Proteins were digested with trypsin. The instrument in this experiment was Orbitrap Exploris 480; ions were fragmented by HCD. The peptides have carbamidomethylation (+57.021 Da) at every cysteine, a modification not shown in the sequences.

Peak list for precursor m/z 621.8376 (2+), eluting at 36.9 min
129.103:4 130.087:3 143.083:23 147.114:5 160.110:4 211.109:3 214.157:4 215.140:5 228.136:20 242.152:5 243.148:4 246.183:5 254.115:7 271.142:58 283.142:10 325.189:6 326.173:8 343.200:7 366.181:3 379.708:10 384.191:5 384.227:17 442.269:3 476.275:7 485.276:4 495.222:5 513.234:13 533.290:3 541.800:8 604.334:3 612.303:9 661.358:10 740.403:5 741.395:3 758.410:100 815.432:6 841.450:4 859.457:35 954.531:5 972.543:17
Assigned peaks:
m/z 147.114: y1
m/z 246.183: y2
m/z 476.275: y4
m/z 604.334: y5
m/z 661.358: y6
m/z 758.410: y7
m/z 379.708: y7++
m/z 859.457: y8
m/z 972.543: y9
m/z 143.083: b1
m/z 271.142: b2
m/z 384.227: b3
m/z 485.276: b4
m/z 129.103: y1-H2O
m/z 130.087: y1-NH3
m/z 740.403: y7-H2O
m/z 841.450: y8-H2O
m/z 954.531: y9-H2O
m/z 541.800: y10-H2O++
m/z 254.115: b2-NH3
m/z 243.148: a2
m/z 214.157: internal-QL-CO
m/z 215.140: internal-LT
m/z 242.152: internal-QL
m/z 283.142: internal-PGQ
m/z 325.189: internal-QLT-H2O
m/z 343.200: internal-QLT
m/z 384.191: internal-TPGQ
m/z 513.234: internal-PGQTE
m/z 612.303: internal-PGQTEV
Proposed sequence: (carb)-VQLTPGQTEVK
Confidence: 85%
Chemical formula: C53H91N15O19
Precursor error: -0.7 ppm
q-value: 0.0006
Stretches of unproven order: T8-E9